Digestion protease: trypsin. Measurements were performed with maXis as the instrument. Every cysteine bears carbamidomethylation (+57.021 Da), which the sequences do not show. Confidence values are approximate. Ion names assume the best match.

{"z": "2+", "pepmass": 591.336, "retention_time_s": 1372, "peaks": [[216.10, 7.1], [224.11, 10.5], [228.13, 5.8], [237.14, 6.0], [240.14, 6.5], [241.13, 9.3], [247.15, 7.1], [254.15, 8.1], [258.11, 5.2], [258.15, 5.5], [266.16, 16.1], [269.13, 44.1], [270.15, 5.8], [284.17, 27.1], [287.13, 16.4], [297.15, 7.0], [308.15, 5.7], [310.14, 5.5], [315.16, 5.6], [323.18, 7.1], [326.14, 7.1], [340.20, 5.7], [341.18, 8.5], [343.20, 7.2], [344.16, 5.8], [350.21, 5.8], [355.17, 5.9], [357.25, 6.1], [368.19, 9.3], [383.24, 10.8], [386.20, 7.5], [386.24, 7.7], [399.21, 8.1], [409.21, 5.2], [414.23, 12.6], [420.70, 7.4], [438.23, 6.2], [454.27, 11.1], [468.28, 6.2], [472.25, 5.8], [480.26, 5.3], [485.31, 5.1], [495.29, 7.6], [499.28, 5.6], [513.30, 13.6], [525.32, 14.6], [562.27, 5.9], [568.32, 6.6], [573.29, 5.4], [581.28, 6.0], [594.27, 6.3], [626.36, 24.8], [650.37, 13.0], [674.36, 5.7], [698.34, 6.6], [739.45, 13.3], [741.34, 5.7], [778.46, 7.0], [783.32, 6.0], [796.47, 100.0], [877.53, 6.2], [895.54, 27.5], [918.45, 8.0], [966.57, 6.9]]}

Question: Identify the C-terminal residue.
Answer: Lysine [K].

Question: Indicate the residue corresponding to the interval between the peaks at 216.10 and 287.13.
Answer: The spacing comes out at 71.03. That corresponds to alanine (A), residue mass 71.04.

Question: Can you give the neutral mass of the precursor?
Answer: 1180.657 Da, the result of (m/z minus 1.00728) times 2.

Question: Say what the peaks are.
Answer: {"y_2 +HK": 284.17, "y_3 +V": 383.24, "y_4 +A": 454.27, "y_5 +A": 525.32, "y_6 +T": 626.36, "y_7 +L": 739.45, "y_8 +G": 796.47, "y_9 +V": 895.54, "y_10 +A": 966.57, "b_3 +GAS": 216.10, "b_4 +A": 287.13, "b_5 +V": 386.20, "y_2-H2O": 266.16, "y_8-H2O": 778.46, "y_9-H2O": 877.53, "b_4-H2O": 269.13, "b_5-H2O": 368.19, "internal-AVG": 228.13, "internal-SAV-H2O": 240.14, "internal-SAV": 258.15, "internal-GLTA": 343.20}

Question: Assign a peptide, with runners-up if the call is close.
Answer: GASAVGLTAAVHK
Match probability: 99%

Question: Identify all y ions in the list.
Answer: y2, y3, y4, y5, y6, y7, y8, y9 and y10.

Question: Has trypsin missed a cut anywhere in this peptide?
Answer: Zero.